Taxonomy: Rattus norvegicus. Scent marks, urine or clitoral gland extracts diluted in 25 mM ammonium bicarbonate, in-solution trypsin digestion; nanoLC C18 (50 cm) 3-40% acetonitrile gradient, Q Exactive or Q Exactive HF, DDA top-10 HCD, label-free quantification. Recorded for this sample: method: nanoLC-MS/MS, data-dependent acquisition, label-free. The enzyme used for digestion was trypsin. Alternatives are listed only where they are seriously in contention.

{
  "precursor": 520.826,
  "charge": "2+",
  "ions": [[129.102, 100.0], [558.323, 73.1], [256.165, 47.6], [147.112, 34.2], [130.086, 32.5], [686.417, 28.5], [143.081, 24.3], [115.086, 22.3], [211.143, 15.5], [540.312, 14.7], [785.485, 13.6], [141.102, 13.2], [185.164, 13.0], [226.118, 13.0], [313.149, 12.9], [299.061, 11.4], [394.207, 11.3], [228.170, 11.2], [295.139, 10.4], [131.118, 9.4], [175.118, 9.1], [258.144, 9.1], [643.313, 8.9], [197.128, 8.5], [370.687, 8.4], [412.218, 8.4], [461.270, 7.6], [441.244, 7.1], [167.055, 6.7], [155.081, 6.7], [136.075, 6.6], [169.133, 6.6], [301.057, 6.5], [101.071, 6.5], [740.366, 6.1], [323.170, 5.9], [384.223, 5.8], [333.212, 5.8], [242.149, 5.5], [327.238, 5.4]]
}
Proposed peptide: AALVKPGASVK
Confidence: 99%
Monoisotopic mass: 1039.6390 Da; Intensity explained: 71%; Bond coverage: 7 of 10; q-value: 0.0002; Residues whose order the peaks leave open: G7-A8, S9-V10
Explained peaks:
- 115.086: a2+
- 129.102: y1-H2O+
- 130.086: y1-NH3+
- 143.081: b2+
- 147.112: y1+
- 155.081: int. PG
- 226.118: int. PGA
- 228.170: a3+
- 256.165: b3+
- 258.144: int. ASV
- 313.149: int. PGAS
- 333.212: y3+
- 412.218: int. PGASV
- 461.270: y5+
- 540.312: y6-H2O+
- 558.323: y6+
- 686.417: y7+
- 785.485: y8+